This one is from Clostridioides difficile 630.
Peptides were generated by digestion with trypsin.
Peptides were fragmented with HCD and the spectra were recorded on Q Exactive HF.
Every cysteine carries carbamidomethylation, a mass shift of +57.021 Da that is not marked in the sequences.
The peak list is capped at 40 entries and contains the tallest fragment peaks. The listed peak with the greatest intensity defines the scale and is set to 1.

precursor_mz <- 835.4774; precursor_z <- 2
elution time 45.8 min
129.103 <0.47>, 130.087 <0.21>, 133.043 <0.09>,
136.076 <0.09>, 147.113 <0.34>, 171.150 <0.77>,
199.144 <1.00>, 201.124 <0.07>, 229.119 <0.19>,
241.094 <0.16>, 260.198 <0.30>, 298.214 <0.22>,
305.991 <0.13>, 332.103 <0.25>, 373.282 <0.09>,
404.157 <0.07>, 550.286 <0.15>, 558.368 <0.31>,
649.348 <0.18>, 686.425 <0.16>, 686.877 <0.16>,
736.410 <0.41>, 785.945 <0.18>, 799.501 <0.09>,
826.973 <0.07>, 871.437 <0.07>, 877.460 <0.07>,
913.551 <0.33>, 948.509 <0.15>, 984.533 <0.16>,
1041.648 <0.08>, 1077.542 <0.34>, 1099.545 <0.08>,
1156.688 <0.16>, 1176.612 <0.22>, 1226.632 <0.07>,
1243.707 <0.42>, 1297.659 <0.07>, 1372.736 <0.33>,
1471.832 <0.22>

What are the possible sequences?
VVVESDKNIQGQILK 99%

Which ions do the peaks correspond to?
{"b2": 199.144, "a2": 171.150, "y1-H2O": 129.103, "y11": 1243.707, "y13²⁺": 736.410, "y1": 147.113, "y12": 1372.736, "y8": 913.551, "y5": 558.368, "y2": 260.198, "b3": 298.214, "y13": 1471.832, "y1-NH3": 130.087, "int(VE)": 229.119, "b12²⁺": 649.348, "y14²⁺": 785.945, "y12²⁺": 686.877, "b9": 984.533, "y10": 1156.688, "y6": 686.425, "y7": 799.501, "y3": 373.282, "y9": 1041.648, "b12": 1297.659, "precursor-NH3²⁺": 826.973, "int(VE-CO)": 201.124, "b8": 871.437}
Likely also present: NGCYVEAVEVNTSTK (2+, m/z 835.88): b3 332.103, y5 550.286, y8 877.460, y9 948.509, y10 1077.542, y11 1176.612